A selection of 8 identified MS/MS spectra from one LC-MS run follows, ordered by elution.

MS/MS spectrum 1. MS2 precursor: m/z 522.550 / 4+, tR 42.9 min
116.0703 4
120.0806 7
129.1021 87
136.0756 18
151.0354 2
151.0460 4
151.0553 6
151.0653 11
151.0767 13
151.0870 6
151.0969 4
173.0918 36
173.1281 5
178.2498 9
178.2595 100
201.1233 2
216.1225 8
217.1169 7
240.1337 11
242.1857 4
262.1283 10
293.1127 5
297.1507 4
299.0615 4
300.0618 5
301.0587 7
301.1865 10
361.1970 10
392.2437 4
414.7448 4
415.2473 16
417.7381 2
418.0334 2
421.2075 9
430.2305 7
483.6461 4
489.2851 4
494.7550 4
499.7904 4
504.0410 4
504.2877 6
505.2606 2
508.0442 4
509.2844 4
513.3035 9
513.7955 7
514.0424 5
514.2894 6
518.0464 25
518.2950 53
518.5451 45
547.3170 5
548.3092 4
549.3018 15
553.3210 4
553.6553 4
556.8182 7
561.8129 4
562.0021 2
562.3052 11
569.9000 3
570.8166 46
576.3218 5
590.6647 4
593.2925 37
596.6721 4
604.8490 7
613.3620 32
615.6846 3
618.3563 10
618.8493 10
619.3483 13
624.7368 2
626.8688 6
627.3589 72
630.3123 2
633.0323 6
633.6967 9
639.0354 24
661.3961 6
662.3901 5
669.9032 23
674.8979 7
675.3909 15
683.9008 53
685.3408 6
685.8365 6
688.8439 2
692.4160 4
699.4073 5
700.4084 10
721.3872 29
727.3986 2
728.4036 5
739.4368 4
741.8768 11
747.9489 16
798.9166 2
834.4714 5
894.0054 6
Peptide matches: {"QPPRARITGYIIKYEKPG": 0.99}
Calculated monoisotopic mass: 2086.1687 Da
Cleavages seen: 8 of 17
Protein's organism: Homo sapiens
Assigned peaks:
627.3589: b11++
518.2950: precursor-NH3++++
683.9008: b12++
570.8166: b10++
518.5451: precursor-NH3++++ isotope
593.2925: y5
173.0918: y2
721.3872: y6
518.0464: precursor-H2O++++
639.0354: b16+++
136.0756: imm Y
747.9489: b13++
549.3018: int KYEK
675.3909: b12-NH3++
619.3483: b11-NH3++ isotope
562.3052: b10-NH3++
301.1865: y3
618.3563: b11-H2O++
361.1970: y6++
618.8493: b11-NH3++
421.2075: int KYE
674.8979: b12-H2O++
430.2305: y4
894.0054: b15++
293.1127: int YE
834.4714: y7
151.0969: y3++
561.8129: b10-H2O++
242.1857: int IK
553.6553: b14+++ isotope
297.1507: y5++
489.2851: b9++
739.4368: b13-NH3++
553.3210: b14+++
417.7381: y7++

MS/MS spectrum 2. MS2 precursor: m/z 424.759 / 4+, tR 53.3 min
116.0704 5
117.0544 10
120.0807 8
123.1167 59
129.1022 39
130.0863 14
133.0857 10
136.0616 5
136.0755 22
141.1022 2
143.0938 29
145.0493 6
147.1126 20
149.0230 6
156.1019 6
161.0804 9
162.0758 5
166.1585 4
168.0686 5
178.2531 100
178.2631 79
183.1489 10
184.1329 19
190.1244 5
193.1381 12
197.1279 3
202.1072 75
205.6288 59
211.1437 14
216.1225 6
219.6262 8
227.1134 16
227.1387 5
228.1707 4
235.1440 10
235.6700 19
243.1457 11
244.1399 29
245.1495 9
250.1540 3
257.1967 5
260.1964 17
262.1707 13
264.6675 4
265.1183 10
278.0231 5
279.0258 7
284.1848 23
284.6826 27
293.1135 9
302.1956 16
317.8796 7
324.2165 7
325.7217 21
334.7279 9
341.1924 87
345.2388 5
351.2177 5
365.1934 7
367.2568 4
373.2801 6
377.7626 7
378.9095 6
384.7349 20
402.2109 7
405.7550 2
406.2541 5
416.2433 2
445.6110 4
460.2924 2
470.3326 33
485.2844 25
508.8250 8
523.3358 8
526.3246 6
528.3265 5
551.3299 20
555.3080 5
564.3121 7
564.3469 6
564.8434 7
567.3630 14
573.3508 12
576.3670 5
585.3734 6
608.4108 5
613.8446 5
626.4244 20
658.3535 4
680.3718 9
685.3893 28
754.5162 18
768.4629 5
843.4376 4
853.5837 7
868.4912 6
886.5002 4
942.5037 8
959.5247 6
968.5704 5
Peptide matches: {"SRPPLEYVKGVPLIK": 0.99}
Calculated monoisotopic mass: 1695.0083 Da
Cleavages seen: 13 of 14
Assigned peaks:
341.1924: b3
129.1022: y1-H2O
470.3326: y4
244.1399: b2
136.0755: imm Y
147.1126: y1
626.4244: y6
551.3299: b5
235.6700: y4++
754.5162: y7
260.1964: y2
227.1134: b2-NH3
130.0863: y1-NH3
573.3508: y10++
680.3718: b6
508.8250: y9++
219.6262: b4++
523.3358: a5
942.5037: b8
564.3121: b10++
377.7626: y7++
564.8434: y10-H2O++ isotope
853.5837: y8
564.3469: y10-H2O++
373.2801: y3
555.3080: b10-H2O++
613.8446: b11++
843.4376: b7

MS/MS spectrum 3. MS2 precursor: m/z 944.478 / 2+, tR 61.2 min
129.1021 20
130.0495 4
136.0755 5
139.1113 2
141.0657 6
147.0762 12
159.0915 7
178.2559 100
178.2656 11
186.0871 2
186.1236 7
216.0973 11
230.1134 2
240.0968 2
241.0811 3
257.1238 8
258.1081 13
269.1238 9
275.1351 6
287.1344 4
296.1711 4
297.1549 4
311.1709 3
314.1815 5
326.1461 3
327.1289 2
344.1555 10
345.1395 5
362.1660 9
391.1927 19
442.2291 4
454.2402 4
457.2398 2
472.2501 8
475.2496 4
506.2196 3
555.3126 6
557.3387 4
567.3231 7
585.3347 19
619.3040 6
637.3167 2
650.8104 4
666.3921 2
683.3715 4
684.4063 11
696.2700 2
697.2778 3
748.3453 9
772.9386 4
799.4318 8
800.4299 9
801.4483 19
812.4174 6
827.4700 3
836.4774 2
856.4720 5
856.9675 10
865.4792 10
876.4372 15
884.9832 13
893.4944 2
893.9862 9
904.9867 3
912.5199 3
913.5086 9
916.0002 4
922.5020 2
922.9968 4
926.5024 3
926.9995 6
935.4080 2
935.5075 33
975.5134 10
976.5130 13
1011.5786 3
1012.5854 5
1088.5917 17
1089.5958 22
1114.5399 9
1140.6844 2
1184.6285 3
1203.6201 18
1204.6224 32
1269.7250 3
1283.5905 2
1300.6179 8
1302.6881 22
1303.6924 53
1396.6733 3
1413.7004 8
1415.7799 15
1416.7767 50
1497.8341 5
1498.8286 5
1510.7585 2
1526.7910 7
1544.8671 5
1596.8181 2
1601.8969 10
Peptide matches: {"SPEKLQETSNWLLSQQ": 0.90}
Calculated monoisotopic mass: 1886.9374 Da
Cleavages seen: 11 of 15
Assigned peaks:
258.1081: y2-NH3
147.0762: y1
344.1555: y3-H2O
362.1660: y3
1114.5399: b10
257.1238: y2-H2O
1300.6179: b11
1413.7004: b12
1526.7910: b13
159.0915: imm W
275.1351: y2
812.4174: b7
555.3126: b5
345.1395: y3-NH3
683.3715: b6
475.2496: y4
650.8104: b11++
130.0495: y1-NH3
442.2291: b4
1396.6733: b12-NH3
457.2398: b8++
1283.5905: b11-NH3
Likely also present: GTQGKIVDLVKELDRDT [z=2] - b3 287.1344, y3 391.1927, b5 472.2501, y4 506.2196, b6 585.3347, y5 619.3040, b7 684.4063, y6 748.3453, b8 799.4318, y7 876.4372, b9 912.5199, y8 975.5134, b10 1011.5786, y9 1088.5917, y10 1203.6201, y11 1302.6881, y12 1415.7799

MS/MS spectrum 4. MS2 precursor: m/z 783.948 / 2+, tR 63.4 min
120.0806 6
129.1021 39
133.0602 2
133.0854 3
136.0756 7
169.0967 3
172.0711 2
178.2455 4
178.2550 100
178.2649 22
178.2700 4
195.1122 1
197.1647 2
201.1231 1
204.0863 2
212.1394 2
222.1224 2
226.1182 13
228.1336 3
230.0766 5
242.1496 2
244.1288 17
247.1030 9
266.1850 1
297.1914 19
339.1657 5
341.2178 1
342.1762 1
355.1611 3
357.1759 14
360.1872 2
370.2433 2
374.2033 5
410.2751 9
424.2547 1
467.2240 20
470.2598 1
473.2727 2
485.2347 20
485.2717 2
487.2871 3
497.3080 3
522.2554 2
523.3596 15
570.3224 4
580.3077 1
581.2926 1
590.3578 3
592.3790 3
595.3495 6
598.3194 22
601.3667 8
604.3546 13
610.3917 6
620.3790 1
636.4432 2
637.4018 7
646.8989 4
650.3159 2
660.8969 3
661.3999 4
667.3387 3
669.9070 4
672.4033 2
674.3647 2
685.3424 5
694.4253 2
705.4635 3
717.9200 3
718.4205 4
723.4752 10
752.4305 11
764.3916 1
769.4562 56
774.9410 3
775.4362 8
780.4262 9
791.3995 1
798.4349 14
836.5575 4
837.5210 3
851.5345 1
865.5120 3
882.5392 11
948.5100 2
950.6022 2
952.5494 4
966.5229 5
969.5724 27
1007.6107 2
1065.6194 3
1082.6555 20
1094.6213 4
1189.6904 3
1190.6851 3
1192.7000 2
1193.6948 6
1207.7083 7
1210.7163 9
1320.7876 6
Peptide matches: {"(+42.01)-ADKQISLPAKLINGG": 0.99}
Calculated monoisotopic mass: 1565.8777 Da
Cleavages seen: 12 of 14
Protein's organism: Homo sapiens
Assigned peaks:
769.4562: y8
969.5724: y10
598.3194: b5
485.2347: b4
1082.6555: y11
467.2240: b4-H2O
297.1914: int PAK
244.1288: int DK
523.3596: int PAKLI
798.4349: b7
357.1759: b3
604.3546: b11++
882.5392: y9
752.4305: y8-NH3
247.1030: y3
1210.7163: y12
410.2751: int LPAK
780.4262: b7-H2O
775.4362: precursor-NH3++
601.3667: y6
637.4018: int PAKLIN
1207.7083: b11
1320.7876: b12
1193.6948: y12-NH3
595.3495: b11-H2O++
230.0766: y3-NH3
339.1657: b3-H2O
966.5229: b9
952.5494: y10-NH3
661.3999: y13-NH3++
669.9070: y13++
1094.6213: b10
570.3224: a5
718.4205: y14-H2O++
1190.6851: b11-NH3
228.1336: int IN
774.9410: precursor-H2O++
1189.6904: b11-H2O
660.8969: b12++
667.3387: b6-H2O
865.5120: y9-NH3
1065.6194: y11-NH3
169.0967: int PA
717.9200: b13++
133.0602: y2
473.2727: y5
360.1872: y4
242.1496: int QI
948.5100: b9-H2O
172.0711: int NG
370.2433: int KQI
672.4033: y7
1192.7000: y12-H2O
485.2717: int DKQI
341.2178: int LIN
342.1762: y4-H2O
581.2926: b5-NH3
580.3077: b5-H2O
201.1231: int IS

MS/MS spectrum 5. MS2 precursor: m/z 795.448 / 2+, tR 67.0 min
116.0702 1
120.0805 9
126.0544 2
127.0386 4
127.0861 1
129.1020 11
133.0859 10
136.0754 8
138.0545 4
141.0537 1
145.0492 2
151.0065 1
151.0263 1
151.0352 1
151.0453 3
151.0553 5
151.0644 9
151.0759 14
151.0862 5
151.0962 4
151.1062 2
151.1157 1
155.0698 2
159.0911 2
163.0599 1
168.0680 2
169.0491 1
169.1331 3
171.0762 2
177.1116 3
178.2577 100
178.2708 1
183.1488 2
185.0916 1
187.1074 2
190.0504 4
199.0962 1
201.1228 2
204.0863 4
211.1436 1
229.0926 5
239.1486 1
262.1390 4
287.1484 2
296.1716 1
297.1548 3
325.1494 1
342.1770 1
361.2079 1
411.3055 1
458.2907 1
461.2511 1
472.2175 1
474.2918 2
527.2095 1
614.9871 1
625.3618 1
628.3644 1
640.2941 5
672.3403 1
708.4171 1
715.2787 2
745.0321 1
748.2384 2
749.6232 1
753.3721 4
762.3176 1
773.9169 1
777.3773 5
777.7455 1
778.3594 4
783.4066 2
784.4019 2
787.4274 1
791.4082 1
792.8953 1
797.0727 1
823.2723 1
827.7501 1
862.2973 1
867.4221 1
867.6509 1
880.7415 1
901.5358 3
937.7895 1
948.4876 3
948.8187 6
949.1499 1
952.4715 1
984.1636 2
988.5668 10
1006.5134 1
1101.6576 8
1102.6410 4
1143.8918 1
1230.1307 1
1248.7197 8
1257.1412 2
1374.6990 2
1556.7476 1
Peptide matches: {"GNGLFLSEGLKLVDK": 0.90}
Calculated monoisotopic mass: 1588.8825 Da
Cleavages seen: 8 of 14
Protein's organism: Homo sapiens
Assigned peaks:
129.1020: y1-H2O
988.5668: y9
120.0805: imm F
1248.7197: y11
1101.6576: y10
229.0926: b3
262.1390: y2
901.5358: y8
474.2918: y4
361.2079: y3
472.2175: b5-NH3
325.1494: b4-NH3
672.3403: b7-NH3
342.1770: b4

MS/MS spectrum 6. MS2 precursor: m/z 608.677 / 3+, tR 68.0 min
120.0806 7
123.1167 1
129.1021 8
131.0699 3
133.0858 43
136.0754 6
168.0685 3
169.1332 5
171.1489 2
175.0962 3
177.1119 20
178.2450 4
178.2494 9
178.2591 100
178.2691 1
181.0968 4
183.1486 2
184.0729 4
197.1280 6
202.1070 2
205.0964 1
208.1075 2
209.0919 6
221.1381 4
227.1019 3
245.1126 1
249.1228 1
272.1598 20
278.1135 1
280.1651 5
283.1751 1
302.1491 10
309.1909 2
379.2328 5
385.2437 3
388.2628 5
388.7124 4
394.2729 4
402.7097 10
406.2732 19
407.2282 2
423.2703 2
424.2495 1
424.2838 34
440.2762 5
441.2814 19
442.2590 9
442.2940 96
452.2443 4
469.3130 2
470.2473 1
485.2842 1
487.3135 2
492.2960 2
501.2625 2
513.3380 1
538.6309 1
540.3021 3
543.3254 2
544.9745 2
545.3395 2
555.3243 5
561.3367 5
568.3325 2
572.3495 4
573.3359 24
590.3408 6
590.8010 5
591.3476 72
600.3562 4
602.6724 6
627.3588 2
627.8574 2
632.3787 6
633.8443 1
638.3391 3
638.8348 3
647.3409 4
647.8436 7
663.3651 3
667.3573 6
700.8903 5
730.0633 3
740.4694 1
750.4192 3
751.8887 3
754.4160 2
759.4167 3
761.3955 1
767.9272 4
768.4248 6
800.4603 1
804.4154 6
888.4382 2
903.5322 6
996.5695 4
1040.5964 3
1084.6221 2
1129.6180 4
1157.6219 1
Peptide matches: {"QPVVFNHVYNIKLPVG": 0.99}
Calculated monoisotopic mass: 1823.0094 Da
Cleavages seen: 8 of 15
Protein's organism: Homo sapiens
Assigned peaks:
272.1598: y3
402.7097: b7-H2O++
647.8436: b11-NH3++
120.0806: imm F
602.6724: precursor-H2O+++
136.0754: imm Y
768.4248: b13-NH3++
903.5322: y8
667.3573: b6-H2O
209.0919: b2-NH3
804.4154: b7-H2O
590.8010: b10-H2O++
700.8903: y12++
647.3409: b11-H2O++
452.2443: b8-H2O++
767.9272: b13-H2O++
750.4192: y13++
385.2437: y4
407.2282: b4-NH3
627.8574: y11++ isotope
208.1075: b2-H2O
627.3588: y11++
424.2495: b4
513.3380: y5
740.4694: y7

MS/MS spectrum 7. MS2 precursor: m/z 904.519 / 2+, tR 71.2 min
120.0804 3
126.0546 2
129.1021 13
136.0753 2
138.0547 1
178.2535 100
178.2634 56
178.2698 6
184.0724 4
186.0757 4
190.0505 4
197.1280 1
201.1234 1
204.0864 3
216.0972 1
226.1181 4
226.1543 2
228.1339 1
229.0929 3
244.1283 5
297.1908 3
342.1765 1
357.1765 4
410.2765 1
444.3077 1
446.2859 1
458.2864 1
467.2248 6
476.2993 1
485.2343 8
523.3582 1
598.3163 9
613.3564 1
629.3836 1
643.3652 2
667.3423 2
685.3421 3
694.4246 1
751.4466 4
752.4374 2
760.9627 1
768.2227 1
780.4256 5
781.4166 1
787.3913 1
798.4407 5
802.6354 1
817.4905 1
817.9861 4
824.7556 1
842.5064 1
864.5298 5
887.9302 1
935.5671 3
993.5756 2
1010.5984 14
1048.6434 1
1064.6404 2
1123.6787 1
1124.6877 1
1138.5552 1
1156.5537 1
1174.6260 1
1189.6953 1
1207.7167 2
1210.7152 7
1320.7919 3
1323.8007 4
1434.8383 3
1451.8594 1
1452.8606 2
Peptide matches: {"(+42.01)-ADKQISLPAKLINGGIAG": 0.99}
Calculated monoisotopic mass: 1807.0203 Da
Cleavages seen: 9 of 17
Protein's organism: Homo sapiens
Assigned peaks:
1010.5984: y11
598.3163: b5
485.2343: b4
1210.7152: y13
467.2248: b4-H2O
798.4407: b7
780.4256: b7-H2O
357.1765: b3
1323.8007: y14
297.1908: int PAK
229.0929: int NGG
1320.7919: b12
1434.8383: b13
685.3421: b6
1207.7167: b11
993.5756: y11-NH3
667.3423: b6-H2O
1452.8606: y15 isotope
342.1765: int INGG
842.5064: y9
1124.6877: y12 isotope
410.2765: int LPAK
1451.8594: y15
1123.6787: y12
523.3582: int PAKLI
228.1339: int GGI
1189.6953: b11-H2O
781.4166: b7-NH3

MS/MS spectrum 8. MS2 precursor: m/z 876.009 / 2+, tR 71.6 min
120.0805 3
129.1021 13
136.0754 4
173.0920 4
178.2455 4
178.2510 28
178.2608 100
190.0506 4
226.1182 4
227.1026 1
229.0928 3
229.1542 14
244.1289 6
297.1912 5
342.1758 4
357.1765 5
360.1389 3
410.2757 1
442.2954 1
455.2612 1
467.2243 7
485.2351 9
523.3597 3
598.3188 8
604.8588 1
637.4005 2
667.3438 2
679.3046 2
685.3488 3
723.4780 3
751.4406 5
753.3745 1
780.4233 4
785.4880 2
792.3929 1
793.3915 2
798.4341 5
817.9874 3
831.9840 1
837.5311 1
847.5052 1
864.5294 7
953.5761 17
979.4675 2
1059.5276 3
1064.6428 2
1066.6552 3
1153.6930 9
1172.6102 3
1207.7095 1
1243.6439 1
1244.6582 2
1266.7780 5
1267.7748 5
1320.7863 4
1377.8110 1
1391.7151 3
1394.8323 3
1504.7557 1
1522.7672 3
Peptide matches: {"(+42.01)-ADKQISLPAKLINGGIA": 0.99}
Calculated monoisotopic mass: 1749.9989 Da
Cleavages seen: 8 of 16
Protein's organism: Homo sapiens
Assigned peaks:
953.5761: y10
485.2351: b4
1153.6930: y12
598.3188: b5
467.2243: b4-H2O
798.4341: b7
1267.7748: y13 isotope
1266.7780: y13
357.1765: b3
297.1912: int PAK
780.4233: b7-H2O
1320.7863: b12
342.1758: int INGG
1066.6552: y11
229.0928: int NGG
1394.8323: y14
523.3597: int PAKLI
685.3488: b6
637.4005: int PAKLIN
667.3438: b6-H2O
785.4880: y8
1207.7095: b11
410.2757: int LPAK
1377.8110: y14-NH3

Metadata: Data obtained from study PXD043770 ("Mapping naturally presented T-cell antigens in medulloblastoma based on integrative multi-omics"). The sample is from Homo sapiens. Recorded for this sample: material: brain tumor tissue; clinical group: medulloblastoma; extract: HLA class II immunoprecipitation (Tü39 and L243). These peptides were analyzed without prior protease digestion. Instrument: Orbitrap Fusion Lumos (fragmentation by HCD).